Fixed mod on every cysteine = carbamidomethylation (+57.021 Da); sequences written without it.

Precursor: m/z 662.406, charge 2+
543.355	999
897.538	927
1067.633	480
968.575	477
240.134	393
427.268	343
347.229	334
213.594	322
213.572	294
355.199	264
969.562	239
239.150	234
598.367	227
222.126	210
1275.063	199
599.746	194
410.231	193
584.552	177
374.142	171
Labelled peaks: [(347.229, "y2"), (543.355, "y4"), (897.538, "y7"), (968.575, "y8"), (1067.633, "y9"), (598.367, "y10++"), (427.268, "b4"), (239.150, "b2-H2O"), (240.134, "b2-NH3"), (355.199, "internal-PEK")]
Leading candidate: KQVAPEKPVK[Lactyl]K (confidence 55%); or KQVAPEKPVKK[Lactyl] (confidence 20%)
Precursor neutral mass: 1322.797 Da

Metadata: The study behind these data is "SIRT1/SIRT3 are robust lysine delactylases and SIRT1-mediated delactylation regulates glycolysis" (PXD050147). Species: Homo sapiens. Conditions of this sample: strain: HepG2; material: cells; health: hepatoblastoma; genotype: wild type; extract: lysine lactylation peptide enrichment (pan anti-Kla). Proteins were cut into peptides with trypsin. The fragmentation method was HCD, and the measurements were made on Q Exactive HF.